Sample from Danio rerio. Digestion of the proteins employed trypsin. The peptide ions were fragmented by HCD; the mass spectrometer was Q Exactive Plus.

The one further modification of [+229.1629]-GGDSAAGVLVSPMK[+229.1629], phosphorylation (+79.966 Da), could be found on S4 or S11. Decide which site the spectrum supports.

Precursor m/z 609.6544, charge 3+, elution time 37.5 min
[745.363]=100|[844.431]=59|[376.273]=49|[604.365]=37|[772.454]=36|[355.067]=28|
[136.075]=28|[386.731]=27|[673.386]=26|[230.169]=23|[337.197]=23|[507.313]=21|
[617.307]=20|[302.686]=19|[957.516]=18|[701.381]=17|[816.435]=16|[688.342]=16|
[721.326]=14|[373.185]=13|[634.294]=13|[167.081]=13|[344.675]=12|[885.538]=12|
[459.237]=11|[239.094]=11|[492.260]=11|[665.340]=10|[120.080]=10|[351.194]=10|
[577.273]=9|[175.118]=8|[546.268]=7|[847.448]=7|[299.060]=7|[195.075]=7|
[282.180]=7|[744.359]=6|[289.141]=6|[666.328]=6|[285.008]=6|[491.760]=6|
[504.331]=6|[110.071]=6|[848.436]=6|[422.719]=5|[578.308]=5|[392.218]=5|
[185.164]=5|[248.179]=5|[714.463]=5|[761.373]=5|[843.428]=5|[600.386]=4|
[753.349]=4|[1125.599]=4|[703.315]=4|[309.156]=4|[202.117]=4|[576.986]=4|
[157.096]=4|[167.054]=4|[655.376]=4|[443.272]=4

[+229.1629]-GGDSAAGVLVS[+79.9663]PMK[+229.1629], with S11 as the site. Placement on S11 fits b5 at 617.307, b7 at 745.363 and b8 at 844.431; placement on S4 does not.

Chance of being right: 0.99
Assignments: 157.096 -> internal GV | 230.169 -> whole tag | 302.686 -> y3++ | 337.197 -> y4-H3PO4++ | 376.273 -> y1 | 386.731 -> y5-H3PO4++ | 443.272 -> y6-H3PO4++ | 459.237 -> b3 | 492.260 -> y6++ | 507.313 -> y2 | 546.268 -> b4 | 576.986 -> p-H3PO4+++ | 604.365 -> y3 | 617.307 -> b5 | 673.386 -> y4-H3PO4 | 688.342 -> b6 | 745.363 -> b7 | 753.349 -> y4-H2O | 772.454 -> y5-H3PO4 | 816.435 -> a8 | 844.431 -> b8 | 885.538 -> y6-H3PO4 | 957.516 -> b9 | 1125.599 -> b11-H3PO4